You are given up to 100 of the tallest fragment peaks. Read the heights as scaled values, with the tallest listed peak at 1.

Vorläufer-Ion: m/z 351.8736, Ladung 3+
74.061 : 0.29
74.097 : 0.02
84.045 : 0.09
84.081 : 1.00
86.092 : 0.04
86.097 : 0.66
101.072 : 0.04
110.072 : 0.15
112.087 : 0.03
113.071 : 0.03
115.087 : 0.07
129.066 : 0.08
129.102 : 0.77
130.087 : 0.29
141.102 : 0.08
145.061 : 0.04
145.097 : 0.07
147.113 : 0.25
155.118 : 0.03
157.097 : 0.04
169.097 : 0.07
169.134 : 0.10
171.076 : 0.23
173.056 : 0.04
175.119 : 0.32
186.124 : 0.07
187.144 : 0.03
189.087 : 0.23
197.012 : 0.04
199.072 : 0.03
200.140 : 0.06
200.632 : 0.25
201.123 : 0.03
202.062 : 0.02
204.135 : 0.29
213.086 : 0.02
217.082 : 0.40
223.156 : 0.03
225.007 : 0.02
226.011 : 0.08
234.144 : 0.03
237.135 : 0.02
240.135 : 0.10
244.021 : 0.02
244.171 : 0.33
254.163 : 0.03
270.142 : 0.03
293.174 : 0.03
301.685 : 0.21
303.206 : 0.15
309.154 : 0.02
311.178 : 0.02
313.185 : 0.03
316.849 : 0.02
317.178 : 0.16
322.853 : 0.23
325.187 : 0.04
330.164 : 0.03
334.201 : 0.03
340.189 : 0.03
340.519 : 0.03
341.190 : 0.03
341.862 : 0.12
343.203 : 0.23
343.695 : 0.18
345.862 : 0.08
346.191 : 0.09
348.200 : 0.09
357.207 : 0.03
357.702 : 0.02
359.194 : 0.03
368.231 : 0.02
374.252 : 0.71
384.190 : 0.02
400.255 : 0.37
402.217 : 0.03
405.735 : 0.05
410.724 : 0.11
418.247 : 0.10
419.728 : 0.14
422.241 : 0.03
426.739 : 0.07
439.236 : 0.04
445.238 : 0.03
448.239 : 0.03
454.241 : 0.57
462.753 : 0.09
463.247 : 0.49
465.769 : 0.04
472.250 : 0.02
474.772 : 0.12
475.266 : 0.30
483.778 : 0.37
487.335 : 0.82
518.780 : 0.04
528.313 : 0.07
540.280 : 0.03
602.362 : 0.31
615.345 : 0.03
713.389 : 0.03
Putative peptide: AKPAASGAPVGK
Estimated confidence: near certain
PTMs: none
Bond coverage: 8 of 11
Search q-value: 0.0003
Protein: Ribosomal L1 domain-containing protein CG13096 (CG13096, Q9VLK2)
Measured neutral mass: 1052.599 Da
Order not shown by the fragments: A1-K2, P3-A4, G7-A8
Peak identities:
  84.081 K-NH3 immonium
  129.102 y1-H2O
  400.255 y4
  204.135 y2
  130.087 y1-NH3
  74.061 y1++
  147.113 y1
  200.632 y4++
  343.695 y8++
  303.206 y3
  528.313 y6
  186.124 y2-H2O
  200.140 b2
  615.345 y7
  422.241 b5-NH3
  368.231 b4

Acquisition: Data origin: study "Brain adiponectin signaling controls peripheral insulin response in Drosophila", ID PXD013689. Source species: Drosophila melanogaster. Sample details: material: whole larvae lysate; extract: anti-Myc immunoprecipitation. Protease used: trypsin. Spectra from Q Exactive.